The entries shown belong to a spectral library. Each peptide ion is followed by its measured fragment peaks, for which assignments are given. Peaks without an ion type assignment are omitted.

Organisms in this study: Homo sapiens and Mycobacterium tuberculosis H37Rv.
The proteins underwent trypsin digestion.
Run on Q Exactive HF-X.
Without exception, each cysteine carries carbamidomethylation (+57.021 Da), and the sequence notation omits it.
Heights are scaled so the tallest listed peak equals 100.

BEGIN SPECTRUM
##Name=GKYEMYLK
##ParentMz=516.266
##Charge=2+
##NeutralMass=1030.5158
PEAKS
102.055=3% = immonium E, 129.102=100% = y1-H2O, 130.086=15% = y1-NH3,
136.075=13% = immonium Y, 147.112=21% = y1, 169.097=6% = b2-NH3,
186.123=19% = b2, 260.196=10% = y2, 261.089=2% = internal EM,
267.115=2% = internal MY-CO, 293.112=12% = internal YE, 295.110=3% = internal MY,
331.175=4% = b3-H2O, 349.186=5% = b3, 406.141=2% = internal YEM-H2O,
423.258=6% = y3, 424.152=15% = internal YEM, 554.299=9% = y4,
587.214=5% = internal YEMY, 609.267=2% = b5, 665.330=2% = y5-H2O,
683.341=10% = y5, 772.328=3% = b6, 846.403=36% = y6
END SPECTRUM
Est. probability: 99%